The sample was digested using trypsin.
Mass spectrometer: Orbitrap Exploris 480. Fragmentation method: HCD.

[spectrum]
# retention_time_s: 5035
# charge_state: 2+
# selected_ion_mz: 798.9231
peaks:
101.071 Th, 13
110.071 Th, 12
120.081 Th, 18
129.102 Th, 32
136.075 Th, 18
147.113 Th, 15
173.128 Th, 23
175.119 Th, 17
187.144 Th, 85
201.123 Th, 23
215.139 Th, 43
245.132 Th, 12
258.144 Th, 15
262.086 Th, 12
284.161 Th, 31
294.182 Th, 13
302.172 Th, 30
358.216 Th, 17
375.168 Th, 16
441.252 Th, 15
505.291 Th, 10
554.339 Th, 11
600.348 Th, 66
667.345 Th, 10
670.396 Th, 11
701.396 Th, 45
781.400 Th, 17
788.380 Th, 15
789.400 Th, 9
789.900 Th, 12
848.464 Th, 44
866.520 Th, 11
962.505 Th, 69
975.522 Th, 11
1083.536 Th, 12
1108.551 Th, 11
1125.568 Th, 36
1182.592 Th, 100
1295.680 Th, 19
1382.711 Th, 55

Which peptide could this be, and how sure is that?
TISLGYNFTPNTLR (very strong, 99%)

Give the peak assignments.
- F immonium, 120.081
- Y immonium, 136.075
- int(IS-CO), 173.128
- y1, 175.119
- a2, 187.144
- int(IS), 201.123
- b2, 215.139
- int(SLG), 258.144
- b3-H2O, 284.161
- b3, 302.172
- y5, 600.348
- y6, 701.396
- y7, 848.464
- y8, 962.505
- y9-NH3, 1108.551
- y9, 1125.568
- y10, 1182.592
- y11, 1295.680
- y12, 1382.711

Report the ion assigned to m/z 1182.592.
mz=1182.592; ion=y10; description=the last 10 residues (GYNFTPNTLR), charge 1+